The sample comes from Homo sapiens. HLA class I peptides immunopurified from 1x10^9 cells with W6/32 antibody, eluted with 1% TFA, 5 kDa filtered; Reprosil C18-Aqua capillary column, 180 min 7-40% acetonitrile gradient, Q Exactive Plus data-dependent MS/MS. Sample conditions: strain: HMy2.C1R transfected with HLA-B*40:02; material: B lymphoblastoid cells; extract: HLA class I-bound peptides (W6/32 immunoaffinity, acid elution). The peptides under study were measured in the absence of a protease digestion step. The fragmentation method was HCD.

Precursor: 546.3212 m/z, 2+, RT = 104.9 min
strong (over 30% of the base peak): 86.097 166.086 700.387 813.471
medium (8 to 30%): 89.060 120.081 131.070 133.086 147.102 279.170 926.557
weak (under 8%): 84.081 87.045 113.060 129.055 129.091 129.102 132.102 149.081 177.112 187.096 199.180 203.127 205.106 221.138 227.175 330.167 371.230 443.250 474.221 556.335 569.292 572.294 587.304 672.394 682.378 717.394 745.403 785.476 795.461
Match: KETDLLILF 0.99
PTMs: none
Chemical formula: C52H86N10O15
Calculated monoisotopic mass: 1090.6274 Da
Intensity explained: 76%
Bonds covered: 5 of 8
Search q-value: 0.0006
Protein: Lupus La protein (SSB, P05455)
Taxon: Homo sapiens
Measured neutral mass: 1090.628 Da
Stretches of unproven order: K1-D4
Assigned peaks:
84.081 Imm-K-NH3
86.097 Imm-L/I
120.081 Imm-F
166.086 y1
199.180 internal LL-CO
227.175 internal LL
279.170 y2
330.167 internal TDL
443.250 internal TDLL
474.221 b4
569.292 b5-H2O
587.304 b5
672.394 a6
682.378 b6-H2O
700.387 b6
785.476 a7
795.461 b7-H2O
813.471 b7
926.557 b8